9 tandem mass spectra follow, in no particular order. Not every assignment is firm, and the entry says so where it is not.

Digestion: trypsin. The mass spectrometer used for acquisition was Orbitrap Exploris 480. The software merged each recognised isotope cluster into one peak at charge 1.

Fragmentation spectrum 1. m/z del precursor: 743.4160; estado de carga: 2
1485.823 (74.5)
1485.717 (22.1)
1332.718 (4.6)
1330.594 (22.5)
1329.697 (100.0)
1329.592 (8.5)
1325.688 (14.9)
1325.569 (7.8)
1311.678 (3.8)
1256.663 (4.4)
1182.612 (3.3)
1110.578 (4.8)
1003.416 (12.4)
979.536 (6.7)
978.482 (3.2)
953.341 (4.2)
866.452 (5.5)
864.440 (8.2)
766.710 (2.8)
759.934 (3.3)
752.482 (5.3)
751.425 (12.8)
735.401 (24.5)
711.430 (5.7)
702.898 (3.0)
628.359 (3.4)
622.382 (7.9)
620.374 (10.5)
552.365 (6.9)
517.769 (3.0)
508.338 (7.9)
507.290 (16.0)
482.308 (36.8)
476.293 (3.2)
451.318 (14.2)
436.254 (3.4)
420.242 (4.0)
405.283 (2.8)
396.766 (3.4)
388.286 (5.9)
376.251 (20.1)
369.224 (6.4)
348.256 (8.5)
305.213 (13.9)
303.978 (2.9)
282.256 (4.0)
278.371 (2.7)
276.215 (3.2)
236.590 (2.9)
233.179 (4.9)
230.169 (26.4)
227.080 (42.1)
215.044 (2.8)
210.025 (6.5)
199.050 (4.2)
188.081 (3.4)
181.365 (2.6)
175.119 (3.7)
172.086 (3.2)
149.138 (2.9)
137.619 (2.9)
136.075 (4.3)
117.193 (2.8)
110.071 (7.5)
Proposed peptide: (tmtpro)-AMLDENGK(tmtpro)
Posterior probability: 0.99
Mods: a TMTpro tag on the N-terminus and a TMTpro tag on K8; Precursor mass error: +1.4 ppm; Cleavages seen: 7 of 7
Matched peaks:
- 451.318: y1
- 508.338: y2
- 622.382: y3
- 751.425: y4
- 866.452: y5
- 979.536: y6
- 1110.578: y7
- 376.251: b1
- 507.290: b2
- 620.374: b3
- 735.401: b4
- 864.440: b5
- 978.482: b6
- 348.256: a1
- 1485.823: precursor
- 305.213: whole tag

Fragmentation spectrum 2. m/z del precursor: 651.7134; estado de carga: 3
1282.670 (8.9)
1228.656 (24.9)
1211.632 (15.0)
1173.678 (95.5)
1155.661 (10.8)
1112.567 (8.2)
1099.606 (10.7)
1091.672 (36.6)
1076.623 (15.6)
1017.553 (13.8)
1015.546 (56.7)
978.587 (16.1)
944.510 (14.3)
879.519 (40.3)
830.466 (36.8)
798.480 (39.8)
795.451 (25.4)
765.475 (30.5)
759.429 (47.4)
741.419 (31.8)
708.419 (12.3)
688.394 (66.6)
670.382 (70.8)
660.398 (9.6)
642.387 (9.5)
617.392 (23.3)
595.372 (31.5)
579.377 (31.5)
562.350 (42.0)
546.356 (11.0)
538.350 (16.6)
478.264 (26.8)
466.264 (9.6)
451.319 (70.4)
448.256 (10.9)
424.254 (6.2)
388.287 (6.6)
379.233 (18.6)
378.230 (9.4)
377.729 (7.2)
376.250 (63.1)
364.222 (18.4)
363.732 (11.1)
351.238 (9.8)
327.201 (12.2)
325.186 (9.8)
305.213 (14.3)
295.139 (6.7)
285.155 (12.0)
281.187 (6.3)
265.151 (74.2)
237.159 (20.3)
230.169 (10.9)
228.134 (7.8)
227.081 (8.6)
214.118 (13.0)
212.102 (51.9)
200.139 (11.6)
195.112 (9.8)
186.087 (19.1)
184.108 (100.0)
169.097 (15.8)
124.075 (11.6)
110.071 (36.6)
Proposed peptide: (tmtpro)-LQAHVSVDPSLIGGVR as its M+1 isotope
Posterior probability: 0.35
Matched peaks:
- 798.480: y8
- 1099.606: y11
- 546.356: b2
- 617.392: b3
- 377.729: b4++
- 448.256: y9-H2O++
- 110.071: imm H
- 305.213: whole tag
- 378.230: b4++ isotope

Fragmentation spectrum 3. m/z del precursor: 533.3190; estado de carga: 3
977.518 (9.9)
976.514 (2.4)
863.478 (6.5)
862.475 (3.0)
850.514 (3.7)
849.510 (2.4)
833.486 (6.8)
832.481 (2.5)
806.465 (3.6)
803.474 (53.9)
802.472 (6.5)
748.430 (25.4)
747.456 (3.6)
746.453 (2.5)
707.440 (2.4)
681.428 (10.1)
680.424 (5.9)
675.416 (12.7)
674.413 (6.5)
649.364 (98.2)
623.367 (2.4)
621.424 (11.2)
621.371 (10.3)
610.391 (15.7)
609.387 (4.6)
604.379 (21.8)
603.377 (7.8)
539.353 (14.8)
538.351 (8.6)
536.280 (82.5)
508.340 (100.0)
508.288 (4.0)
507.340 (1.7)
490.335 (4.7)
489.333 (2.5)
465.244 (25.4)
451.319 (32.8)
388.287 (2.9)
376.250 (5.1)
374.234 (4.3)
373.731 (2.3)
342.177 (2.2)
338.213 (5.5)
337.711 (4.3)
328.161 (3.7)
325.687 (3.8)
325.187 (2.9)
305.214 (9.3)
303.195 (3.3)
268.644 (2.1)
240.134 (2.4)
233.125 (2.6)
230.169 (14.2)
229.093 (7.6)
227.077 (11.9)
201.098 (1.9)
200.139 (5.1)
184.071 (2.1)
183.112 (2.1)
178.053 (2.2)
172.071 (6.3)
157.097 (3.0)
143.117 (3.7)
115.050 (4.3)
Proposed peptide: (tmtpro)-C(cam)ALVGGNLGK(tmtpro) as its M+1 isotope
Posterior probability: 0.99
Mods: a TMTpro tag on the N-terminus, carbamidomethylation on C1 and a TMTpro tag on K10; Cleavages seen: 8 of 9
Matched peaks:
- 451.319: y1
- 508.340: y2
- 621.424: y3
- 849.510: y6
- 465.244: b1
- 536.280: b2
- 649.364: b3
- 748.430: b4
- 862.475: b6
- 976.514: b7
- 832.481: y6-NH3
- 508.288: a2
- 621.371: a3
- 115.050: internal GG
- 157.097: internal VG
- 172.071: internal GN
- 229.093: internal GGN
- 328.161: internal VGGN
- 342.177: internal GGNL
- 305.214: whole tag
- 833.486: y6-NH3 isotope
- 850.514: y6 isotope
- 863.478: b6 isotope
- 977.518: b7 isotope

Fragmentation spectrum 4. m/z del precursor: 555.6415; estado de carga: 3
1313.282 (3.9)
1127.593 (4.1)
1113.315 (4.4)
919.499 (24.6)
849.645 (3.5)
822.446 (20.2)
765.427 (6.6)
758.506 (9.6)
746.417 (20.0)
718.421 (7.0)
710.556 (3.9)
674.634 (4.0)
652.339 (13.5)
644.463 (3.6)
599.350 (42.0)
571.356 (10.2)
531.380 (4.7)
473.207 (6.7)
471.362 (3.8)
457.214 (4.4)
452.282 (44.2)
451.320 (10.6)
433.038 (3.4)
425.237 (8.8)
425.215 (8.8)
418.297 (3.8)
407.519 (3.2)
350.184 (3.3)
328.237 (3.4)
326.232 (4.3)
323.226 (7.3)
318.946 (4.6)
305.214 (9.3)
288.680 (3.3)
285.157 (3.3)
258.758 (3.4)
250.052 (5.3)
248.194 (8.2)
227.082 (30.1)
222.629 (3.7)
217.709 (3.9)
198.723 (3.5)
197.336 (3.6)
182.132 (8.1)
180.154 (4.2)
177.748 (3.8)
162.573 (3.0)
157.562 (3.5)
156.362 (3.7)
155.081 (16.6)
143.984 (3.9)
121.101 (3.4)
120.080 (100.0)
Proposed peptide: (tmtpro)-FFFPGLNIYSR
Posterior probability: 0.99
Mods: a TMTpro tag on the N-terminus; Precursor mass error: -1.2 ppm; Cleavages seen: 7 of 10
Matched peaks:
- 425.215: y3
- 652.339: y5
- 765.427: y6
- 822.446: y7
- 919.499: y8
- 452.282: b1
- 599.350: b2
- 746.417: b3
- 571.356: a2
- 718.421: a3
- 155.081: internal PG
- 285.157: internal GLN
- 120.080: imm F
- 305.214: whole tag

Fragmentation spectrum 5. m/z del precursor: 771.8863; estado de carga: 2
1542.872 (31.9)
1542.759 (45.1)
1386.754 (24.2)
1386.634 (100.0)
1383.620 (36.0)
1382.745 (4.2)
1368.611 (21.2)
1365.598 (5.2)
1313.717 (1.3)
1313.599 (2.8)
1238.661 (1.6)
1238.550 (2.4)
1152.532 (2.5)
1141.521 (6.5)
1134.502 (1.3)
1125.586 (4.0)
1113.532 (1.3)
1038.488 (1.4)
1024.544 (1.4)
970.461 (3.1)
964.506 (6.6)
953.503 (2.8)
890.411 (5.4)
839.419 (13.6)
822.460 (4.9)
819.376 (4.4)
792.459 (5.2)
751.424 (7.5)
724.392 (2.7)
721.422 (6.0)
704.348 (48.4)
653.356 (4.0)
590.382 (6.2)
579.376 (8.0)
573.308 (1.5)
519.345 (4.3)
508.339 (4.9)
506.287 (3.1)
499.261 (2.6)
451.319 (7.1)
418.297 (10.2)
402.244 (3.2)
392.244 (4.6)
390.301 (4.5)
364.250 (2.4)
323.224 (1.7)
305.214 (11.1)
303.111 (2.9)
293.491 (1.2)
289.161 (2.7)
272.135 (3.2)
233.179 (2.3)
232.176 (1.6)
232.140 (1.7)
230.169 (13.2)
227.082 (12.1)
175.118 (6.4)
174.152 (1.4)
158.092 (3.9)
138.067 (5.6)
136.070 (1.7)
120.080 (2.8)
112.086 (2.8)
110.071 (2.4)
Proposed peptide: (tmtpro)-SNFADMGNIGGR
Posterior probability: 0.99
Mods: a TMTpro tag on the N-terminus; Precursor mass error: -0.0 ppm; Cleavages seen: 10 of 11
Matched peaks:
- 175.118: y1
- 232.140: y2
- 289.161: y3
- 402.244: y4
- 573.308: y6
- 704.348: y7
- 819.376: y8
- 890.411: y9
- 392.244: b1
- 506.287: b2
- 653.356: b3
- 724.392: b4
- 839.419: b5
- 970.461: b6
- 1141.521: b8
- 158.092: y1-NH3
- 272.135: y3-NH3
- 499.261: y5-NH3
- 1134.502: y11-NH3
- 364.250: a1
- 1113.532: a8
- 1542.759: precursor
- 303.111: internal MGN
- 112.086: imm R-NH3
- 120.080: imm F
- 305.214: whole tag

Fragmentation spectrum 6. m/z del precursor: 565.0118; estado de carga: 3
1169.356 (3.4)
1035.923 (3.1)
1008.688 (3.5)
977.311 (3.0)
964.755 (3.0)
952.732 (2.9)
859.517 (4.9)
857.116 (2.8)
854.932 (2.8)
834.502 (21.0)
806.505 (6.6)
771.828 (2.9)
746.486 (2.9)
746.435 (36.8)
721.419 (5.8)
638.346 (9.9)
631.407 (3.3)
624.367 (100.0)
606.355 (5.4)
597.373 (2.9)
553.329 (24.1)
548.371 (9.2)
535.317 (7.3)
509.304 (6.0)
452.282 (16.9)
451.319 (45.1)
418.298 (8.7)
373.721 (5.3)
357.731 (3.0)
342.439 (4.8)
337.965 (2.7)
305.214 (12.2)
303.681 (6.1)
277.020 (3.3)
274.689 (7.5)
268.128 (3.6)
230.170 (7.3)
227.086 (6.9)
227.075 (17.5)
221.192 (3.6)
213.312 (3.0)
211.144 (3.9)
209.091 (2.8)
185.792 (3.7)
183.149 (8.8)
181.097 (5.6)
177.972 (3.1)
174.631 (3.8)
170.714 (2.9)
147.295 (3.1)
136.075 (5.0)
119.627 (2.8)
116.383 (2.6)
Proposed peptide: (tmtpro)-FTAPLLDT(-h2o)PK(tmtpro)
Posterior probability: 0.80
Close rivals: (tmtpro)-FTAPLLD(-h2o)TPK(tmtpro) - 0.05
The doubt is over which residue is modified.
Matched peaks for the first candidate:
- 451.319: y1
- 548.371: y2
- 274.689: y2++
- 631.407: y3
- 746.435: y4
- 373.721: y4++
- 859.517: y5
- 452.282: b1
- 553.329: b2
- 624.367: b3
- 721.419: b4
- 834.502: b5
- 535.317: b2-H2O
- 606.355: b3-H2O
- 806.505: a5
- 181.097: internal T(-h2o)P
- 183.149: internal PL-CO
- 211.144: internal PL
- 305.214: whole tag

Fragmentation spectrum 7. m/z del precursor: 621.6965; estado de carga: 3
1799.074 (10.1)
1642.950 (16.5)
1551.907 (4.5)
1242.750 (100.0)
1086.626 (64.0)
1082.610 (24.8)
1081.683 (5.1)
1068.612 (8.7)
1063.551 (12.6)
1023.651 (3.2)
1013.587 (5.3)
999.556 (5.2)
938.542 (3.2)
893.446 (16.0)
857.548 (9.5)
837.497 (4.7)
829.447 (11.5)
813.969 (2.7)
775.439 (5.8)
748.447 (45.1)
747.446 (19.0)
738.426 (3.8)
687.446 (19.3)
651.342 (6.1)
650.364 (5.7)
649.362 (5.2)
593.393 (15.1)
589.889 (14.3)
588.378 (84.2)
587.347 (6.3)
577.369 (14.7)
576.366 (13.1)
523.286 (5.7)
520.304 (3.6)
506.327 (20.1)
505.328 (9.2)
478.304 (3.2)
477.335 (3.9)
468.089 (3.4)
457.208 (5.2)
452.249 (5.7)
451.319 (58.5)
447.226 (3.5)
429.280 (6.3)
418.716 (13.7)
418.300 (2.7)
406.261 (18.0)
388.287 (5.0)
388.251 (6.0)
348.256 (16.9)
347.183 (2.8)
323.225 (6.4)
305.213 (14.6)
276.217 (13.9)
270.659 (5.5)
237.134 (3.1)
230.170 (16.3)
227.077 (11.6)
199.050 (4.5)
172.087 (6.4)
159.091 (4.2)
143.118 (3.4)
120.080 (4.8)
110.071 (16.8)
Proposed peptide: (tmtpro)-M(ox)AQQGGIGIVHK(tmtpro)
Posterior probability: 0.99
Mods: a TMTpro tag on the N-terminus, oxidation on M1 and a TMTpro tag on K12; Precursor mass error: -0.9 ppm; Cleavages seen: 9 of 11
Matched peaks:
- 451.319: y1
- 588.378: y2
- 687.446: y3
- 857.548: y5
- 429.280: y5++
- 452.249: b1
- 523.286: b2
- 651.342: b3
- 893.446: b6
- 1063.551: b8
- 587.347: b3-CH4SO
- 829.447: b6-CH4SO
- 999.556: b8-CH4SO
- 110.071: imm H
- 305.213: whole tag

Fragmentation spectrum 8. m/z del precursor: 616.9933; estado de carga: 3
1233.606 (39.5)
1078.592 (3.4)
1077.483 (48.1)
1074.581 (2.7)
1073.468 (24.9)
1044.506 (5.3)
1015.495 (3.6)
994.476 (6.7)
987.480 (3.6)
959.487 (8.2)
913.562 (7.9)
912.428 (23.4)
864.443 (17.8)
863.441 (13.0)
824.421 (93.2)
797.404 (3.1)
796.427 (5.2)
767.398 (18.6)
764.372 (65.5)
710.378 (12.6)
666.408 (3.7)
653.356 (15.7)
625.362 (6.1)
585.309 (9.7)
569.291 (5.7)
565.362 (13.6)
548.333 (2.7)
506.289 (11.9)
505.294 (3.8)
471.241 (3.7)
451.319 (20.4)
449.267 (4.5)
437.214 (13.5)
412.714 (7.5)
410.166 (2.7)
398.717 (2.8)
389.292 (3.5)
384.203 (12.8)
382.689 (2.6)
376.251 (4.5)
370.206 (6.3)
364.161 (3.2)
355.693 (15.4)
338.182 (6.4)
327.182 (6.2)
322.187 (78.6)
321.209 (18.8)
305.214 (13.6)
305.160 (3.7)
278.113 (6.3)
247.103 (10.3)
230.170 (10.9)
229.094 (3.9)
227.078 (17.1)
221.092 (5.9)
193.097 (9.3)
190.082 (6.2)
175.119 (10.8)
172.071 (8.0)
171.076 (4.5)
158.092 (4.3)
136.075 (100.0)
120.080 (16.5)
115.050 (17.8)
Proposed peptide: unknown

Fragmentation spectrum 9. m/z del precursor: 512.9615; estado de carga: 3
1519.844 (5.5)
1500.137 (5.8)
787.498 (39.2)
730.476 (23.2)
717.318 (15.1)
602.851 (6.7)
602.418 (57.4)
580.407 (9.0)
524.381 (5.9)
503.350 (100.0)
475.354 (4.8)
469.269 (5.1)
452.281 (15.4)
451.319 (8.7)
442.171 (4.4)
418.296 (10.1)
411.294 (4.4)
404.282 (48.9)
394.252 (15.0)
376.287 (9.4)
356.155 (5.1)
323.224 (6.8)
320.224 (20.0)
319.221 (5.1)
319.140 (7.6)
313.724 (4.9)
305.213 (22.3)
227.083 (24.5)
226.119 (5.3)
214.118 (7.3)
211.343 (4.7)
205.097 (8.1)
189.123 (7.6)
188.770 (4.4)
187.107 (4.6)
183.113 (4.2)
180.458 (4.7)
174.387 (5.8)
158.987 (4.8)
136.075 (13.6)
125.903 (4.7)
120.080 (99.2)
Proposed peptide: (tmtpro)-VVVQGFGNVGSVA
Posterior probability: 0.99
Mods: a TMTpro tag on the N-terminus; Precursor mass error: -0.4 ppm; Cleavages seen: 6 of 12
Matched peaks:
- 189.123: y2
- 404.282: b1
- 503.350: b2
- 602.418: b3
- 730.476: b4
- 787.498: b5
- 376.287: a1
- 475.354: a2
- 187.107: internal SV
- 205.097: internal GF
- 214.118: internal NV
- 319.140: internal FGN
- 120.080: imm F
- 305.213: whole tag